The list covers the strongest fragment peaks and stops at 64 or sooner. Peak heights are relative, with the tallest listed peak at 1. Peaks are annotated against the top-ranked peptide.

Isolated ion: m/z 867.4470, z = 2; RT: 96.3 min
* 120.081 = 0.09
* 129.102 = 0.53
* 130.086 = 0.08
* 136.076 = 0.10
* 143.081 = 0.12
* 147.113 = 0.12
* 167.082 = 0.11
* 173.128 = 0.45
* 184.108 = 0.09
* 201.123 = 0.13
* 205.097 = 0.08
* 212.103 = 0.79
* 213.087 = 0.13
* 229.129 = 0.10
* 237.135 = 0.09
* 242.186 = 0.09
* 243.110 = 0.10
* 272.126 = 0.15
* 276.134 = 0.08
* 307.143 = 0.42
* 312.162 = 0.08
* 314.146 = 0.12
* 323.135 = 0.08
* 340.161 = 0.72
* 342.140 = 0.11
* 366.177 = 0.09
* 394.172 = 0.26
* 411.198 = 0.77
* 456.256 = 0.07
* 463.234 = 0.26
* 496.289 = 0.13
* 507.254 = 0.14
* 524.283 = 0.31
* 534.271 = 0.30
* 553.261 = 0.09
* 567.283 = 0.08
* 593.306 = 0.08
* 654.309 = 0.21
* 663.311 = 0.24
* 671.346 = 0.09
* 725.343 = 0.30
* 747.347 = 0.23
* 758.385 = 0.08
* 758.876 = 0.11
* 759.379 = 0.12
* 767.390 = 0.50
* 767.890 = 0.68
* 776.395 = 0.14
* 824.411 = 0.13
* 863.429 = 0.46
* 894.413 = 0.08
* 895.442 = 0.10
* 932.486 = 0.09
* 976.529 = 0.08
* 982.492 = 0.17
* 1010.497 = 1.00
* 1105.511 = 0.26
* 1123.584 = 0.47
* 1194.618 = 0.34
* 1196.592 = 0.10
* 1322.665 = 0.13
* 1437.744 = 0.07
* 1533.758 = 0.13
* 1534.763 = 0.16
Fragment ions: 147.113 [y1 +K]; 307.143 [y2 +C(cam)]; 463.234 [y4 +GV]; 534.271 [y5 +A]; 663.311 [y6 +E]; 776.395 [y7 +I]; 863.429 [y8 +S]; 1010.497 [y9 +F]; 1123.584 [y10 +I]; 1194.618 [y11 +A]; 1322.665 [y12 +Q]; 1533.758 [y14 +PN]; 767.390 [y14++]; 201.123 [b2 +TV]; 129.102 [y1-H2O]; 130.086 [y1-NH3]; 758.385 [y7-H2O]; 758.876 [y14-NH3++]; 593.306 [b6-H2O]; 173.128 [a2]; 184.108 [internal PN-CO]; 212.103 [internal PN]; 243.110 [internal NQ]; 314.146 [internal NQA]; 340.161 [internal PNQ]; 411.198 [internal PNQA]; 524.283 [internal PNQAI]; 671.346 [internal PNQAIF]; 120.081 [imm F]; 759.379 [y14-NH3++ iso1]; 767.890 [y14++ iso1]; 1534.763 [y14 iso1]
Call: TVPNQAIFSIEAGVC(cam)K
Estimated probability: 0.99
Not ruled out: none
Modified residues: carbamidomethylation on C15
Molecular formula: C76H124N20O24S
Calculated mass: 1732.8818 Da
Explained intensity: 71%
Bond coverage: 12 of 15
Taxon: Nematostella vectensis
Stretches of unproven order: T1-V2, P3-N4, G13-V14

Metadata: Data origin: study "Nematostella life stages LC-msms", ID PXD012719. Sample species: Nematostella vectensis. The proteins had been digested by trypsin. Instrument = Q Exactive; fragmentation = HCD.